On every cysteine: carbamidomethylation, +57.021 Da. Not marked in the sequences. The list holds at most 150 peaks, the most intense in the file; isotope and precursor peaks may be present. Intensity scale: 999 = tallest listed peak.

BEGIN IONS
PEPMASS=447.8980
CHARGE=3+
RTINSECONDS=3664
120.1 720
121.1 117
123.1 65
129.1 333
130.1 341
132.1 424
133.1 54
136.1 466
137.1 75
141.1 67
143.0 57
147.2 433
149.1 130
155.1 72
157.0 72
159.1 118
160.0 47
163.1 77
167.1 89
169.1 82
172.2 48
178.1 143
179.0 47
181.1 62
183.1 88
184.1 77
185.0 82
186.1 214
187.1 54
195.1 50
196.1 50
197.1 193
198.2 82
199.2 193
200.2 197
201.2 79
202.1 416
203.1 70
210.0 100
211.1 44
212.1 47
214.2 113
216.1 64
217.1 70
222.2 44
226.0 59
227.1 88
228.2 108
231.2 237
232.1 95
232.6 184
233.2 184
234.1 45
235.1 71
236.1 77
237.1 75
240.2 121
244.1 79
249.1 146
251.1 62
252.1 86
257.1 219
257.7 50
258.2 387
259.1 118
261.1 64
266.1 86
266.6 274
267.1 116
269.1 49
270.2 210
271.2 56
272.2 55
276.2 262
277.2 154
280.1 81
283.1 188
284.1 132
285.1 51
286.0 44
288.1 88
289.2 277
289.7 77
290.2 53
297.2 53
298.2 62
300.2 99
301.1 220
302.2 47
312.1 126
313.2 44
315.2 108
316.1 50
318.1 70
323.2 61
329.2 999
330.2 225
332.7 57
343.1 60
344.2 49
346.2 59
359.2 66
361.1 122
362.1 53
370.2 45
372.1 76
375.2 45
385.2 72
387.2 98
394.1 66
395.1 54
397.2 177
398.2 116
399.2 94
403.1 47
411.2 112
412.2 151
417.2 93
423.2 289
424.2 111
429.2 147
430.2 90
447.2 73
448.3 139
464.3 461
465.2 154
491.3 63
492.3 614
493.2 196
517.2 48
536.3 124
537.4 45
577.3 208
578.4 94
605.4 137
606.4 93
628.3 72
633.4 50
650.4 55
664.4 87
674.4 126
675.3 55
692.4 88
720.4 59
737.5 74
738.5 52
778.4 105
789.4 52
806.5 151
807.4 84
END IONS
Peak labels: 147.2: y1 +K, 276.2: y2 +E, 423.2: y3 +F, 536.3: y4 +I, 650.4: y5 +N, 737.5: y6 +S, 214.2: b2 +GR, 329.2: b3 +D, 492.3: b4 +Y, 605.4: b5 +L, 692.4: b6 +S, 806.5: b7 +N, 129.1: y1-18, 130.1: y1-17, 258.2: y2-18, 197.1: b2-17, 464.3: a4, 120.1: F immonium, 136.1: Y immonium, 424.2: y3 13C, 493.2: b4 13C, 537.4: y4 13C, 807.4: b7 13C
ID: GRDYLSNIFEK - confident
PTMs: none
Elemental formula: C60H92N16O19
Calculated mass: 1340.6725 Da
Mass error: -0.2 ppm
Explained intensity: 35%
Backbone bonds with an ion: 9 of 10
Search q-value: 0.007
Measured neutral mass: 1340.672 Da

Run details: The digest was prepared with trypsin. MS/MS fragmentation: HCD. Fragments were measured at unit resolution, so match them within 0.5 m/z.